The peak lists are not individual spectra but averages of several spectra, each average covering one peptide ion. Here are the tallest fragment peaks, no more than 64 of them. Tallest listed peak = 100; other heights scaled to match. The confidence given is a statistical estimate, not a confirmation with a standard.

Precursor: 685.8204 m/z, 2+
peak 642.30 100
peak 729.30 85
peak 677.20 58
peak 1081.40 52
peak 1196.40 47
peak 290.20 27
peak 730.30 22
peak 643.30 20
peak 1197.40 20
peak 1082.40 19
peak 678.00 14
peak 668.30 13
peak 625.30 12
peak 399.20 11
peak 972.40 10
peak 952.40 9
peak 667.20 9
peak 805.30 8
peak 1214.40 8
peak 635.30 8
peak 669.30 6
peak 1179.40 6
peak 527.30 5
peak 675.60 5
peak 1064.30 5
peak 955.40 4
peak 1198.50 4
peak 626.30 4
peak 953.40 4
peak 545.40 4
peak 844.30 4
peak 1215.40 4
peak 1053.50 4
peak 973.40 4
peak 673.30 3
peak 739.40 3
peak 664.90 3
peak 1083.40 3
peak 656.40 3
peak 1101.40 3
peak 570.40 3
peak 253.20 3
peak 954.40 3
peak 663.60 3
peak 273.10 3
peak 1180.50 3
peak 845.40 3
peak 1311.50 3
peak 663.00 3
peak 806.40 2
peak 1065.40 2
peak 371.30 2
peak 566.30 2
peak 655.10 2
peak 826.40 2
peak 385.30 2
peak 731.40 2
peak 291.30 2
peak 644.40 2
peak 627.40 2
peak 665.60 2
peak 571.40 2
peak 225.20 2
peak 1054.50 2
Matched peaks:
y2: 290.20
y4: 566.30
y5: 729.30
y6: 844.30
y7: 972.40
y8: 1101.40
y9: 1214.40
b3: 399.20
b4: 527.30
b5: 642.30
b6: 805.30
b7: 952.40
b8: 1081.40
b9: 1196.40
y2-NH3: 273.10
y6-H2O: 826.40
y7-NH3: 955.40
b2-NH3: 253.20
b5-NH3: 625.30
b9-NH3: 1179.40
a3: 371.30
a8: 1053.50
p-H2O++: 677.20
b5-NH3 13C: 626.30
b5 13C: 643.30
y5 13C: 730.30
b6 13C: 806.40
b7 13C: 953.40
y7 13C: 973.40
b8 13C: 1082.40
b9-NH3 13C: 1180.50
b9 13C: 1197.40
y9 13C: 1215.40
Proposed peptide: RIEQDYFEDR
Match confidence: 99%
Modified residues: none
Elemental formula: C59H87N17O21
Calculated mass: 1369.6262 Da
Matched intensity: 82%
Residues whose order the peaks leave open: none

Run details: Species sampled: Rattus norvegicus. Fragmentation method: CID. Low-resolution MS/MS; allow 0.5 m/z on fragment masses.